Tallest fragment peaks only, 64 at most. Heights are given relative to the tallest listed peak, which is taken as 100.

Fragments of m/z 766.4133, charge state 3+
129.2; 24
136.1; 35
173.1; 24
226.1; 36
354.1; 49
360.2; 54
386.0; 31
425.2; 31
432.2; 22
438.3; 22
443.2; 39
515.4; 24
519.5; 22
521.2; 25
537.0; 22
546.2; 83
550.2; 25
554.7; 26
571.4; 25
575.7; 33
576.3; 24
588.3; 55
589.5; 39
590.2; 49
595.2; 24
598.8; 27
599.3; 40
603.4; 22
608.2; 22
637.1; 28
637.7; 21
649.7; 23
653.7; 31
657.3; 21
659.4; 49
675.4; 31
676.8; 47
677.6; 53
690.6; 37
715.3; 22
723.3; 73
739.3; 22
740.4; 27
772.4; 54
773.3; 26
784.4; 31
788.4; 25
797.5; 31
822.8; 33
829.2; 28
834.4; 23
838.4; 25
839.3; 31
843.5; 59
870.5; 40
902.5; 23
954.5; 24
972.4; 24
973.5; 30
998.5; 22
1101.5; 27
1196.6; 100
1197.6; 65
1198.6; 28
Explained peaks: y_4 at 360.2, y_5 +W at 546.2, y_6 +L at 659.4, y_7 +L at 772.4, y_8 +A at 843.5, y_11 +PQQ at 1196.6, y_11²⁺ at 598.8, b_3²⁺ +SKE at 173.1, b_4 +S at 432.2, b_6 +GV at 588.3, b_7 +S at 675.4, b_8 +I at 788.4, b_9 +N at 902.5, b_10 +A at 973.5, b_11 +Q at 1101.5, b_19²⁺ at 998.5, y_9-NH3 at 954.5, b_7-H2O at 657.3, y_7 iso1 at 773.3, y_11 iso1 at 1197.6
Assignment: SKESGVSINAQPQQALLWGVGK (confident)
Elemental formula: C101H165N29O32; Calculated monoisotopic mass: 2296.2175 Da; Precursor mass error: +0.2 ppm; Intensity explained: 37%; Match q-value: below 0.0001; Protein match: Beta-ketoacyl synthase (Tery_3821, Q10Y09); Location: 1410-1431

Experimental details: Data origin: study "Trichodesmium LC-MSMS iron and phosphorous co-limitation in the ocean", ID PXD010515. Sample source (organism): Trichodesmium erythraeum IMS101. The sample: strain: IMS101. Digestion enzyme: trypsin. The instrument in this experiment was Orbitrap Fusion. Fragment m/z values are accurate only to about 0.5.